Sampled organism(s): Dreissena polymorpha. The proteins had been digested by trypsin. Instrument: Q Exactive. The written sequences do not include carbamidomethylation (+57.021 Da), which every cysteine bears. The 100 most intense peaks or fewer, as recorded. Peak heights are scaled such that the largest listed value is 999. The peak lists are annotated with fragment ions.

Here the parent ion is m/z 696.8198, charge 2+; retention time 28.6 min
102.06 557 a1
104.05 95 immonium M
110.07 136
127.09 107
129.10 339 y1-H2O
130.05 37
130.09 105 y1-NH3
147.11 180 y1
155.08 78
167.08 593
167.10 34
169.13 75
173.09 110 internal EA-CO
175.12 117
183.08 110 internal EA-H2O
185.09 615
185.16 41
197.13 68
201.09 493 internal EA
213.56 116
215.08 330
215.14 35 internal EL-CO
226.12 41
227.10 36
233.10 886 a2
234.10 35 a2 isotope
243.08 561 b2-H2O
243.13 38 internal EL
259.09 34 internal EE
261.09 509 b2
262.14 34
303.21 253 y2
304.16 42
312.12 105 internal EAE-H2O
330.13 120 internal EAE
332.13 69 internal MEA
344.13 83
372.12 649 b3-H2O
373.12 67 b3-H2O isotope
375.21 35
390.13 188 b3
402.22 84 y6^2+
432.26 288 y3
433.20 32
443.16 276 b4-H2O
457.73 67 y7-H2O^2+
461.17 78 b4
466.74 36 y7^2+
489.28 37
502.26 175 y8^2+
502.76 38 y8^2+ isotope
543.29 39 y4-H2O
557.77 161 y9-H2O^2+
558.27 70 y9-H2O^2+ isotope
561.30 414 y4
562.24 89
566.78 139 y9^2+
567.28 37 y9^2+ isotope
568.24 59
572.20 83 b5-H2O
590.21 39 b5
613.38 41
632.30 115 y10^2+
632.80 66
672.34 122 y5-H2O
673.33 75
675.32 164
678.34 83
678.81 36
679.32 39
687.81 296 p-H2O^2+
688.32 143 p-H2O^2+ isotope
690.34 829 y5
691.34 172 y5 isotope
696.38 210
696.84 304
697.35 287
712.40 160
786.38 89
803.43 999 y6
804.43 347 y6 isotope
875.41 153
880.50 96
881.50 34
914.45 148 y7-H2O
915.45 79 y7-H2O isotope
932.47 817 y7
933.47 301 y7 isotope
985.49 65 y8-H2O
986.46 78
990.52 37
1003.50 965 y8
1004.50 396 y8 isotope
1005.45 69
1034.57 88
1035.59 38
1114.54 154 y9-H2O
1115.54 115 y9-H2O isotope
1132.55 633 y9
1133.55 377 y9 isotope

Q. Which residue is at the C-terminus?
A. K (lysine).

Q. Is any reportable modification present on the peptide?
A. Negative.

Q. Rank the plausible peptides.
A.
  EMEAELEEERK, 0.99

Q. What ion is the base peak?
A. m/z 803.43 is y6: the last 6 residues (LEEERK), charge 1+.

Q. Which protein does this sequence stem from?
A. Myosin motor domain-containing protein (DPMN_026642, A0A9D4RDQ0), residues 1493 to 1503.

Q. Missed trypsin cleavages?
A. Yes: after R10 (1 in all).

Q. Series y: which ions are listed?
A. y1, y2, y3, y4, y5, y6, y7, y8, y9 and y10.